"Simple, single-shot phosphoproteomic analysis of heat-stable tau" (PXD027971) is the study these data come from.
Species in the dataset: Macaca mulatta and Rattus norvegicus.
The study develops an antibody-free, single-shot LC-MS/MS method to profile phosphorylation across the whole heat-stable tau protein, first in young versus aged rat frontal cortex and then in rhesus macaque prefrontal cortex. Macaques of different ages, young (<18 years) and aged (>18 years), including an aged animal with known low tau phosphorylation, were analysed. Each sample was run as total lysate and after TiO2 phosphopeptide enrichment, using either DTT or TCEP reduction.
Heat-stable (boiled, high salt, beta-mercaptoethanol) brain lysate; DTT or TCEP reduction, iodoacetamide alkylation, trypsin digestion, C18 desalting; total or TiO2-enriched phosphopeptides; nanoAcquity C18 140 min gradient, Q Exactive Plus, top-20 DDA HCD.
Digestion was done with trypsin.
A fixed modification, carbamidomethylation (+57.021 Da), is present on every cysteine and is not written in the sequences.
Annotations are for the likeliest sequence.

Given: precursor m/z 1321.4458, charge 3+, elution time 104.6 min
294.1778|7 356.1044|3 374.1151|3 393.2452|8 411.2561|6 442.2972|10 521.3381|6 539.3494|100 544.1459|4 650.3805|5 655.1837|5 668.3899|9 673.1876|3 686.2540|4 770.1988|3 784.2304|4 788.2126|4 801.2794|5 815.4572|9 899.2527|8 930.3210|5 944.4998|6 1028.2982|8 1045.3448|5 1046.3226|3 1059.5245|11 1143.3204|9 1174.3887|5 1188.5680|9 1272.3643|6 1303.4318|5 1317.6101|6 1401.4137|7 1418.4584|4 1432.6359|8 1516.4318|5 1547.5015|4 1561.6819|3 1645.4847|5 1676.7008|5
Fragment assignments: 442.30 [y4]; 539.35 [y5]; 668.39 [y6]; 815.46 [y7]; 944.50 [y8]; 1059.52 [y9]; 1188.57 [y10]; 1317.61 [y11]; 1432.64 [y12]; 1561.68 [y13]; 1676.70 [y14]; 655.18 [b5]; 784.23 [b6]; 899.25 [b7]; 1028.30 [b8]; 1143.32 [b9]; 1272.36 [b10]; 1401.41 [b11]; 1516.43 [b12]; 1645.48 [b13]; 650.38 [y6-H2O]; 686.25 [b6-H3PO4]; 801.28 [b7-H3PO4]; 930.32 [b8-H3PO4]; 1045.34 [b9-H3PO4]; 1174.39 [b10-H3PO4]; 1303.43 [b11-H3PO4]; 1418.46 [b12-H3PO4]; 1547.50 [b13-H3PO4]; 294.18 [PPV internal]; 356.10 [EDE-H2O internal]; 374.12 [EDE internal]; 393.25 [PPVV internal]
ID: KEDS(ph)DEDEDEEDEDDS(ph)DEDEDEEDEFEPPVVK
P(correct): 99%
Elemental formula: C151H218N34O87P2 | Matched intensity: 91% | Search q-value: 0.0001 | Protein: Nucleolin (Ncl, P13383) | Residues: 142-173 | Stretches of unproven order: K1-D5, D14-E18, P29-K32